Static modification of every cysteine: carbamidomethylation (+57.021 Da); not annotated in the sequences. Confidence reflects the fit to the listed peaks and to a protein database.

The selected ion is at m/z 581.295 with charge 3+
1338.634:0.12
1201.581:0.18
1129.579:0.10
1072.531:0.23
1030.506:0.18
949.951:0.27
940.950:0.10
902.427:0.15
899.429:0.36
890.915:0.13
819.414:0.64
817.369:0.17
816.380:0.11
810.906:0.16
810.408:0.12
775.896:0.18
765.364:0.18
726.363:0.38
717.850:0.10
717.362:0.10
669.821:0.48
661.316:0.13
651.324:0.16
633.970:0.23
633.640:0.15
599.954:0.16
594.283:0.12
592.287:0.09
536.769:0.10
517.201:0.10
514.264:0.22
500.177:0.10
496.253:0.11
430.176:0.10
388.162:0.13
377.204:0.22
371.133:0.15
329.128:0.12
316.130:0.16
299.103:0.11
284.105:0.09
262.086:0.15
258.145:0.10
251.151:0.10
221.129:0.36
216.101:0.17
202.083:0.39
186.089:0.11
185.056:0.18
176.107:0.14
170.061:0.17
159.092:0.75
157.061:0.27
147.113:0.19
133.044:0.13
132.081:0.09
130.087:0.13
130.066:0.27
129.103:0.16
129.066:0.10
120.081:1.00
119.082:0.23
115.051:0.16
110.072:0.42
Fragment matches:
ion	m/z
y7	816.380
y9	1030.506
y10	1129.579
b2	186.089
immonium H	110.072
immonium F	120.081
Interpretation: GQDAAGIVTIDAHNGFR
Conf.: fairly confident
Calculated mass: 1740.8543 Da
Share of listed intensity explained: 15%
Backbone bonds with an ion: 4 of 16
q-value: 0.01

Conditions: Digestion was done with trypsin. Spectra were acquired by HCD fragmentation; the instrument was Orbitrap Fusion Lumos.